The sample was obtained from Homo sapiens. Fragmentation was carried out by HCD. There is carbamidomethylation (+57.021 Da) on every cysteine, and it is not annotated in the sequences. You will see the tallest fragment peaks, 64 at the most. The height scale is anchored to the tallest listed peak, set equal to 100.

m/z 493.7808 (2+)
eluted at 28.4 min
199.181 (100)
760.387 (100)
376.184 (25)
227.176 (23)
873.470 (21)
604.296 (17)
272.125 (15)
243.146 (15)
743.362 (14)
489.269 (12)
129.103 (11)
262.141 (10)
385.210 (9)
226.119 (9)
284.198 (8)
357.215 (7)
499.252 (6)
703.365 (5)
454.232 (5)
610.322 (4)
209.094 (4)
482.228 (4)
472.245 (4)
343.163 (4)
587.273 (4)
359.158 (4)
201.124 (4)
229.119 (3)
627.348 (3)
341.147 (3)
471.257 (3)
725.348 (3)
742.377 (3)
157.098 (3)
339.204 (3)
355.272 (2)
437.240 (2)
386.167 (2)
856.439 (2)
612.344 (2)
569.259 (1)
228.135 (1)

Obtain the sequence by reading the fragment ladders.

Precursor m/z 493.7808 at 2+ works out to 985.547 Da neutral mass.

y series, C-terminal end first, starting from the mass of water plus a proton (19.018):
y2 262.141: +243.123 = a gap that may be D + K, or R + S (this step gives no order)
y3 376.184: +114.043 = N
y4 489.269: +113.085 = L/I
y5 604.296: +115.027 = D
y6 703.365: +99.069 = V
y7 760.387: +57.022 = G
y8 873.470: +113.083 = L/I
The whole peptide (MH+) lies 113.08 above the last y ion, matching L/I

b series (read from the N-terminus; start 1.007, a proton):
b2 227.176: +226.169 = tentatively L/I + L/I
b3 284.198: +57.022 = G

Combined: LLGVDLN<243.123>. These steps give only the mass of each gap. Leu and Ile weigh the same, so both are written L.

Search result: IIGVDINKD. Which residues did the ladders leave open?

243.123: KD, 243.122 by calculation
The whole peptide comes to 985.544 Da, against 985.547 measured.

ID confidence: 0.99
Interpreted peaks: 129.103 int GV-CO, 157.098 int GV, 199.181 a2, 201.124 int DI-CO, 227.176 b2, 228.135 int IN, 229.119 int DI, 243.146 int NK, 262.141 y2, 272.125 int GVD, 284.198 b3, 343.163 int DIN, 359.158 y3-NH3, 376.184 y3, 385.210 int IGVD, 437.240 y8++, 471.257 y4-H2O, 472.245 y4-NH3, 489.269 y4, 587.273 y5-NH3, 604.296 y5, 703.365 y6, 742.377 y7-H2O, 743.362 y7-NH3, 760.387 y7, 856.439 y8-NH3, 873.470 y8